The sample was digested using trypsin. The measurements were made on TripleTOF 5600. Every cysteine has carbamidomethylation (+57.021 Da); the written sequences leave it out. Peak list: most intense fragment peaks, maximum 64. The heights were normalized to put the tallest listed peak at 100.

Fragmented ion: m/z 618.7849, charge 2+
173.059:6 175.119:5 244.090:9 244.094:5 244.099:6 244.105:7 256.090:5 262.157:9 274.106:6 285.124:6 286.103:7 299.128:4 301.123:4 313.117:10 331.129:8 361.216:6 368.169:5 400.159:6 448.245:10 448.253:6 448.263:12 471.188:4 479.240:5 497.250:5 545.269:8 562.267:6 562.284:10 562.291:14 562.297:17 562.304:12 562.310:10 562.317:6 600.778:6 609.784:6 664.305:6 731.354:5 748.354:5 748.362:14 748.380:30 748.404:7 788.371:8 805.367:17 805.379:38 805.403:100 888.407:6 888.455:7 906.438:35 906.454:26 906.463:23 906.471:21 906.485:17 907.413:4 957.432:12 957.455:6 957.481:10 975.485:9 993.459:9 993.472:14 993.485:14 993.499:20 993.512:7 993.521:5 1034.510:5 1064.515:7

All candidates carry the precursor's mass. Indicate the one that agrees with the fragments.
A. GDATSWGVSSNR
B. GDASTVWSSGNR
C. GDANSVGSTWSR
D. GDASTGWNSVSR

Choose D, GDASTGWNSVSR.

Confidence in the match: firm, 99%
Annotation:
173.059	b(2)
175.119	y(1)
244.094	b(3)
262.157	y(2)
274.106	internal DAS
313.117	b(4)-H2O
331.129	b(4)
361.216	y(3)
448.253	y(4)
471.188	b(6)-H2O
497.250	y(9)++
545.269	y(5)-NH3
562.297	y(5)
609.784	precursor-H2O++
731.354	y(6)-NH3
748.380	y(6)
788.371	y(7)-NH3
805.403	y(7)
906.438	y(8)
975.485	y(9)-H2O
993.472	y(9)
1064.515	y(10)